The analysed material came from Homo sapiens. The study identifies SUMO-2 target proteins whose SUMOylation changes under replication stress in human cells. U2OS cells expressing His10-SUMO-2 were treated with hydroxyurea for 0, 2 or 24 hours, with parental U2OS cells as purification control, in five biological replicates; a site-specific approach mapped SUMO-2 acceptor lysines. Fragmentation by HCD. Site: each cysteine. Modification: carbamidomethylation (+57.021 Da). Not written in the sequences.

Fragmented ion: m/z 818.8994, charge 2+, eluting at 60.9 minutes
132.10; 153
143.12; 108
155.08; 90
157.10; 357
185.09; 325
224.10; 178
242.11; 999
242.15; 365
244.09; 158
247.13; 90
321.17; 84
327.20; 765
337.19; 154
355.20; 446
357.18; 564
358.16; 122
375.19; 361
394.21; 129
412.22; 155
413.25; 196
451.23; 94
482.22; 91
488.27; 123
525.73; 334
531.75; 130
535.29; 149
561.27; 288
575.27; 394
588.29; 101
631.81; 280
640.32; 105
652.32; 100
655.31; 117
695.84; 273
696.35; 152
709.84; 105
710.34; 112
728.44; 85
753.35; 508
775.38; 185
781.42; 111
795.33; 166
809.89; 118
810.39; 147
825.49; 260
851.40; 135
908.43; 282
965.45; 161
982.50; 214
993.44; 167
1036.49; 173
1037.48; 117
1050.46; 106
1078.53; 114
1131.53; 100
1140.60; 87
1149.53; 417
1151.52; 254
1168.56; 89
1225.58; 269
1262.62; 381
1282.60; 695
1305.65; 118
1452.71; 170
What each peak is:
  132.10 y1
  155.08 int PG
  157.10 a2
  185.09 b2
  224.10 b3-H2O
  242.11 b3
  242.15 int IQ
  244.09 int QD
  247.13 y2
  327.20 a4
  337.19 b4-H2O
  355.20 b4
  357.18 y3-H2O
  358.16 y3-NH3
  375.19 y3
  394.21 b5-H2O
  412.22 b5
  451.23 b6-H2O
  488.27 y4
  525.73 b13^2
  575.27 b14^2
  631.81 b15^2
  655.31 b8
  695.84 b16^2
  753.35 b17^2
  775.38 y17^2
  781.42 y7
  809.89 p-H2O^2
  810.39 p-NH3^2
  965.45 a12
  982.50 y10
  993.44 b12
  1050.46 b13
  1131.53 b14-H2O
  1149.53 b14
  1168.56 y12
  1225.58 y13
  1262.62 b15
  1282.60 y14
  1452.71 y16
Rank 1: SPGLGGGEGGSHGVIQDL
Assignment confidence: 0.99
Calculated mass: 1635.7853 Da
Error: -0.6 ppm
Matched intensity: 76%
Cleavages seen: 14 of 17
From protein: Zinc finger protein 281 (ZNF281, Q9Y2X9)
Precursor neutral mass: 1635.784 Da
Stretches of unproven order: G7-E8, G9-S11